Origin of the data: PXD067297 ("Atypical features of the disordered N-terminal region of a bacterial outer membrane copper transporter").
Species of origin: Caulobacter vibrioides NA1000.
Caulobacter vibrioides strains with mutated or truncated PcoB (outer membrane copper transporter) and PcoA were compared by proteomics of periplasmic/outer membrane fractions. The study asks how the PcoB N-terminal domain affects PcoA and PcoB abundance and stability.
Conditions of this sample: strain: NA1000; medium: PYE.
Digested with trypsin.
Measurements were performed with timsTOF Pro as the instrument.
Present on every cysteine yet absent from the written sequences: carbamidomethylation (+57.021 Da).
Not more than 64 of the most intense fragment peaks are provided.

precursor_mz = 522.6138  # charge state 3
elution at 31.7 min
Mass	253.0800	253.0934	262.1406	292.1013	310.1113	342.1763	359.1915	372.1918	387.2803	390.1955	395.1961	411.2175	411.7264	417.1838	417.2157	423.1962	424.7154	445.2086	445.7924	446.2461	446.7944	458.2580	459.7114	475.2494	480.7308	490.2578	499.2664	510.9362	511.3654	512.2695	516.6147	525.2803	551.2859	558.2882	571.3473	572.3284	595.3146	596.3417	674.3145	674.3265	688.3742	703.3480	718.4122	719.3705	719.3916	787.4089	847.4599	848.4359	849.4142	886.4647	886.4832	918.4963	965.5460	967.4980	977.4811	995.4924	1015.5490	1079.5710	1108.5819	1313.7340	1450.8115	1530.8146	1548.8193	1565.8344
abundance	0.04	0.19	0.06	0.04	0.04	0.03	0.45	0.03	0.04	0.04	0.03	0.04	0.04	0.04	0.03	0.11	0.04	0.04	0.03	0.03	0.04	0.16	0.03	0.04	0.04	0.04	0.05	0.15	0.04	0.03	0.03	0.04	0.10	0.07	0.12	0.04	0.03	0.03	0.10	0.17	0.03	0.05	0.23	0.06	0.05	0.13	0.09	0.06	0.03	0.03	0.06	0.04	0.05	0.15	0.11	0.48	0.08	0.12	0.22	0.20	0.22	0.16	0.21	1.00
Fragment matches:
262.1406: y_2 +DK
359.1915: y_3 +P
458.2580: y_4 +V
571.3473: y_5 +I
718.4122: y_6 +F
847.4599: y_7 +E
918.4963: y_8 +A
1015.5490: y_9 +P
572.3284: y_10(2+) +K
1313.7340: y_12 +GL
1450.8115: y_13 +H
253.0934: b_2 +DH
310.1113: b_3 +G
423.1962: b_4 +L
551.2859: b_5 +K
719.3916: b_7 +PA
848.4359: b_8 +E
424.7154: b_8(2+)
995.4924: b_9 +F
1108.5819: b_10 +I
499.2664: y_9-H2O(2+)
292.1013: b_3-H2O
977.4811: b_9-H2O
595.3146: b_11-H2O(2+)
967.4980: a_9
516.6147: prec-H2O(3+)
1565.8344: prec
445.2086: internal PAEF
Likeliest peptide: DHGLKPAEFIVPDK
Assignment confidence: very high, 99%
Modified residues: none
Elemental formula: C72H112N18O21
Monoisotopic mass: 1564.8249 Da
Precursor mass error: -3.4 ppm
Matched intensity: 67%
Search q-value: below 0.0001
Measured neutral mass: 1564.820 Da
Residues whose order the peaks leave open: D13-K14